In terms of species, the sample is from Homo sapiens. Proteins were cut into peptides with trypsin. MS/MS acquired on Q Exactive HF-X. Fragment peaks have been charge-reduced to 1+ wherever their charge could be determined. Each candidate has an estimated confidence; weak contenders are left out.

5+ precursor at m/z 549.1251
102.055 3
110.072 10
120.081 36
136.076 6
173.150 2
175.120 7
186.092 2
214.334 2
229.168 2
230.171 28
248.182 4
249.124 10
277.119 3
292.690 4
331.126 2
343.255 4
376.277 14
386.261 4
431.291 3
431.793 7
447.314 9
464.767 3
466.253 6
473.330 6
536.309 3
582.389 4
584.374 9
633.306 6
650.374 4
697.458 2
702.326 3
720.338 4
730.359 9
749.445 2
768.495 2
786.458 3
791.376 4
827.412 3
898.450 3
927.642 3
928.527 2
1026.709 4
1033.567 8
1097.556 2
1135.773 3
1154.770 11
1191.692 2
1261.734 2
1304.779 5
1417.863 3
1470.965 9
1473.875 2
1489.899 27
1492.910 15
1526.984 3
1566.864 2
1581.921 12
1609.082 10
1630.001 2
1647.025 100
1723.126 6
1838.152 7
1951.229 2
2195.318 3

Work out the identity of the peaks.
376.277 -> y1+ +K[TMT6plex]; 473.330 -> y2+ +P; 1154.770 -> y6+; 1609.082 -> y8+ +PK[TMT6plex]; 1723.126 -> y9+ +N; 1838.152 -> y10+ +D; 1951.229 -> y11+ +I; 633.306 -> b4+; 720.338 -> b5+ +S; 791.376 -> b6+ +A; 702.326 -> b5-H2O+; 230.171 -> tag ion

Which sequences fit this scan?
[TMT6plex]-NSSDSAIDNPK[TMT6plex]PNK[TMT6plex]LPK[TMT6plex]
Posterior probability: 0.99

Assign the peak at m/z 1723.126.
m/z 1723.126 corresponds to y9+, i.e. the last 9 residues (NPKPNKLPK), charge 1+.

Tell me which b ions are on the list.
b4, b5 and b6.

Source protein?
Transcriptional regulator ATRX (ATRX, P46100), residues 702 to 718.

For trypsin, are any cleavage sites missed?
1: after K14.